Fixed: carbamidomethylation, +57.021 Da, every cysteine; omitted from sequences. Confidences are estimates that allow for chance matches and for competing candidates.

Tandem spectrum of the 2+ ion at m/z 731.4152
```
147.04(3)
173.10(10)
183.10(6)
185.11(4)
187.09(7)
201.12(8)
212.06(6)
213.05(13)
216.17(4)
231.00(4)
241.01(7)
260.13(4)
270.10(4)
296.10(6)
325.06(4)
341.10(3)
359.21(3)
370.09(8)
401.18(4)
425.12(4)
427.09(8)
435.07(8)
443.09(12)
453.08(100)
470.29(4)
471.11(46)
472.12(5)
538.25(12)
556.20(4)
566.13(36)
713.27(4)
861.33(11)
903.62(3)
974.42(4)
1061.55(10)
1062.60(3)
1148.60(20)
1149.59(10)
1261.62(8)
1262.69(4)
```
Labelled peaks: [(147.04, "y1"), (260.13, "y2"), (359.21, "y3"), (974.42, "y8"), (1061.55, "y9"), (1148.60, "y10"), (1261.62, "y11"), (201.12, "b2"), (401.18, "b4"), (341.10, "y3-H2O"), (713.27, "y6-NH3"), (183.10, "b2-H2O"), (296.10, "b3-H2O"), (470.29, "b5-H2O"), (173.10, "a2"), (861.33, "b8 or y7"), (1062.60, "y9+i"), (1149.59, "y10+i"), (1262.69, "y11+i")]
Proposed peptides:
1. VTLSSLMEELVLK, probability 99%
Molecular formula: C65H116N14O21S; Calculated mass: 1460.8160 Da; Precursor error: -0.1 ppm; Explained intensity: 29%; Protein match: Isoform 6 of Titin (TTN, Q8WZ42-6); Species: Homo sapiens

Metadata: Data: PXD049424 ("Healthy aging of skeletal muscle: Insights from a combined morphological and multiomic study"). Derived from Homo sapiens. Label-free proteomic profiling of healthy human skeletal muscle biopsies from two groups, to describe molecular differences in muscle under physiological conditions. The proteomes of the two groups were compared as part of a combined morphological, transcriptomic and proteomic study. Experimental condition: material: skeletal muscle biopsy; clinical group: healthy (no neuromuscular disorder); extract: whole tissue protein lysate, tryptic digest. The peptides result from digestion with trypsin. Data were collected with HCD fragmentation on Orbitrap Fusion Lumos. Expect fragment mass errors of up to 0.5 m/z.